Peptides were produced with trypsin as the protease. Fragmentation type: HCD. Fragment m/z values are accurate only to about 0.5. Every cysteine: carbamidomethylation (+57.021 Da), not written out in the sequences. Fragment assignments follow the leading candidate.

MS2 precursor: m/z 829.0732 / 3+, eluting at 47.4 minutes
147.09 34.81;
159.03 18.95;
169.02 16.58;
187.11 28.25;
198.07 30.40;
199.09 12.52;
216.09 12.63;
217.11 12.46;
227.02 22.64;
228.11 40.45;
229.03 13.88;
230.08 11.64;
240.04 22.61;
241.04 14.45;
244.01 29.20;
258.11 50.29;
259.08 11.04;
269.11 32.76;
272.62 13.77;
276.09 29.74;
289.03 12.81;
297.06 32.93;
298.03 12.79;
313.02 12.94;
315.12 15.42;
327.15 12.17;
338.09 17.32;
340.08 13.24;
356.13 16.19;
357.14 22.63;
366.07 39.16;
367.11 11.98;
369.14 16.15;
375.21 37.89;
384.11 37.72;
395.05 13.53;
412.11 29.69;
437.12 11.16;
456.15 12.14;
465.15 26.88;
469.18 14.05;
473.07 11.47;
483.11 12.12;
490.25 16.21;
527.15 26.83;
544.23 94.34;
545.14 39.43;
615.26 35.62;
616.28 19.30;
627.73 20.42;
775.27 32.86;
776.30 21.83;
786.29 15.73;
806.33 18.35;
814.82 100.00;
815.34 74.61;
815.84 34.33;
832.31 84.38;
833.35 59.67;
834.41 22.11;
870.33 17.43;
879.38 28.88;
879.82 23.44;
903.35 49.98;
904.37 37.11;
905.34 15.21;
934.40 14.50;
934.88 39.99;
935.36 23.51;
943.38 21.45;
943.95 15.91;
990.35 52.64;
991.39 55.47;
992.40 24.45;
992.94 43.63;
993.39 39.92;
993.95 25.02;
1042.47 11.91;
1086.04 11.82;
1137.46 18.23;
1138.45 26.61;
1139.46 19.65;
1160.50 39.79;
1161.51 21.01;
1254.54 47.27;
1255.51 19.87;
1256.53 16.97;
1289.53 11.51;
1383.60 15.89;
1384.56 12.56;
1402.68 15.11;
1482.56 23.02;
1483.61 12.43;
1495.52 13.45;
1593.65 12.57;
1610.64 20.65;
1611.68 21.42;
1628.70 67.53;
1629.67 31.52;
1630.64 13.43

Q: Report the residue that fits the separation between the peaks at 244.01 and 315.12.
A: It works out to 71.11, which fits alanine (A) (residue mass 71.04).

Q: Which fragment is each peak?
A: y1 147.09, y2 276.09, y3 375.21, y4 490.25, y10 1160.50, y11 1289.53, y12 1402.68, y14 1628.70, y14^2 814.82, y15^2 879.38, y16^2 943.38, y17^2 992.94, y18^2 1042.47, y19^2 1086.04, y22^3 786.29, b2 187.11, b3 244.01, b4 315.12, y3-H2O 357.14, b2-H2O 169.02, b4-H2O 297.06, b5-H2O 384.11, b6-H2O 483.11, a2 159.03, a3 216.09, y10 M+1 1161.51, y14 M+1 1629.67

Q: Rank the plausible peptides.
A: EGGASVVQEPELEGSRQELDVEK (prob. 99%)

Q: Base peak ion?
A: m/z 814.82 is identified as y14^2, representing the last 14 residues (PELEGSRQELDVEK), charge 2+.